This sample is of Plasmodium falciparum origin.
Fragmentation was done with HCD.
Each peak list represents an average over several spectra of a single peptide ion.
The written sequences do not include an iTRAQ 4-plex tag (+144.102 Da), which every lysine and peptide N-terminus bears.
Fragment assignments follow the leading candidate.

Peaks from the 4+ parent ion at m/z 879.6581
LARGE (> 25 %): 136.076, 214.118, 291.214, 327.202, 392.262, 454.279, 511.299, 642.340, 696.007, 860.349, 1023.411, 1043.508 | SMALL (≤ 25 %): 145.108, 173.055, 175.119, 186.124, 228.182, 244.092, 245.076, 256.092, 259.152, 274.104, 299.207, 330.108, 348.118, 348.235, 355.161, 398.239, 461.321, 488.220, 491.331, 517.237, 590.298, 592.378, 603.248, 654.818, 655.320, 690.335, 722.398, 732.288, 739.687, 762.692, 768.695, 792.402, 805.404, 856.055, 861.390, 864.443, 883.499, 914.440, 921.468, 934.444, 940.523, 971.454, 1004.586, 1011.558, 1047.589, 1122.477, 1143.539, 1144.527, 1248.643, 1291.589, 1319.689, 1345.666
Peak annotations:
136.08  immonium Y
145.11  cleaved tag
244.09  internal NE
245.08  internal ED
259.15  b_1
291.21  y_1
454.28  y_2
511.30  y_3
517.24  b_3
590.30  b_7^2+
642.34  y_4
654.82  b_8^2+
655.32  b_8^2+ isotope
696.01  b_13^3+
739.69  b_14^3+
768.70  b_15^3+
805.40  y_5
861.39  b_17^3+
864.44  b_10^2+
921.47  b_11^2+
934.44  y_6
1043.51  b_13^2+
1143.54  b_15-18^2+
1291.59  b_17^2+
Putative peptide: NEEFKNEEFKNEDMSYDEYMGYK (very high)
Elemental formula: C144[13C]12H227N33[15N]4O51S2
Share of listed intensity explained: 48%
Residues the ladder does not order: F4-E7, F9-K10, E12-D13, Y16-D17